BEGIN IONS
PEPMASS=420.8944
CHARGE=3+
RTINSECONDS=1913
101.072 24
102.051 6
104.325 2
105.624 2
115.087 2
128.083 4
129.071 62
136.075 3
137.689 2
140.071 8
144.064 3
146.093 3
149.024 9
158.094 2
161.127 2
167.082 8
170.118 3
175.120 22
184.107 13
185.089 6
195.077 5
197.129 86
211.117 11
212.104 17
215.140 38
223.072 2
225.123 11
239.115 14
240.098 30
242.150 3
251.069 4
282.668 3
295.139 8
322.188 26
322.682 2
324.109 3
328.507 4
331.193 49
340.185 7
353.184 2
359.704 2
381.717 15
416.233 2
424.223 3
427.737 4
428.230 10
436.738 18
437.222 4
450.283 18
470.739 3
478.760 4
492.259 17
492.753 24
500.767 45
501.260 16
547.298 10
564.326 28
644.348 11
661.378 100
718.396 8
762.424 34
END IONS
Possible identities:
1. EIQQTPNKFR (99%)
Modifications: none
Chemical formula: C55H89N17O17
Calculated monoisotopic mass: 1259.6622 Da
Precursor mass error: -0.7 ppm
Bonds covered: 7 of 9
From protein: Adenosylhomocysteinase (GSPATT00004317001, A0BCF6)
Species: Paramecium tetraurelia
Order not shown by the fragments: E1-I2
Fragment assignments:
Q immonium 101.072
y1-NH3 158.094
y1 175.120
int. PN-CO 184.107
int. PN 212.104
a2 215.140
b2-H2O 225.123
int. IQ 242.150
y4^2+ 282.668
y2 322.188
y5-NH3^2+ 322.682
y5^2+ 331.193
y8^3+ 340.185
b3-H2O 353.184
y6^2+ 381.717
y7-H2O^2+ 436.738
y3 450.283
y8-H2O^2+ 500.767
y8-NH3^2+ 501.260
y4-NH3 547.298
y4 564.326
y5-NH3 644.348
y5 661.378
y6 762.424

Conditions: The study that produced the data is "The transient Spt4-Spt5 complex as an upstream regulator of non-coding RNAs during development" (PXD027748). The sample material stems from Paramecium tetraurelia. Anti-FLAG M2 agarose immunoprecipitation from whole-cell lysates, glycine or 3xFLAG peptide elution; TCEP reduction, MMTS blocking, trypsin digestion; nanoACQUITY RP-18 nano-LC, 160 min ACN gradient, Q Exactive data-dependent MS/MS. Sample conditions: material: whole-cell extract; time: beginning of sexual cycle (meiosis); medium: WGP medium, then starved; extract: anti-FLAG immunoprecipitate. The protease used was trypsin. The instrument used was Q Exactive.